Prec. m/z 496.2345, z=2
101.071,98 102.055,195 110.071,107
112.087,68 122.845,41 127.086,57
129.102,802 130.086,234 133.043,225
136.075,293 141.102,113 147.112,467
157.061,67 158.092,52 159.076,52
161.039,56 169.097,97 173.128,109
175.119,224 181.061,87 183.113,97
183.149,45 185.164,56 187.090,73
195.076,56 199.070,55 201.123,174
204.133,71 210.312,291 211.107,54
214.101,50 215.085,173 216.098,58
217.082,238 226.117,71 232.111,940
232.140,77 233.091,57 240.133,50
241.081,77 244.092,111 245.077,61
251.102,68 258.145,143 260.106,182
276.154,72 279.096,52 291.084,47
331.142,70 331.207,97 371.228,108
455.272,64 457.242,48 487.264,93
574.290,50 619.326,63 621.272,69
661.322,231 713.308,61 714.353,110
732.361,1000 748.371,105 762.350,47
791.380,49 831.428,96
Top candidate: C[Carbamidomethyl]VASNEVGR (confident, 99%)
Elemental formula: C38H66N14O15S
Explained intensity: 41%
Order not fixed by the main ion series: N5-E6
Peak identities: 102.055 imm E | 112.087 imm R-NH3 | 133.043 a1 | 158.092 y1-NH3 | 175.119 y1 | 232.111 a2 | 232.140 y2 | 240.133 int. VAS-H2O | 258.145 int. VAS | 260.106 b2 | 331.142 b3 | 331.207 y3 | 574.290 y5 | 661.322 y6 | 714.353 y7-H2O | 732.361 y7 | 831.428 y8

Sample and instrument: Species: Actinia fragacea. Recorded for this sample: material: nematocysts; extract: SDT buffer protein extract, trypsin digest. Cleaved with trypsin. Analysis was carried out on Q Exactive HF.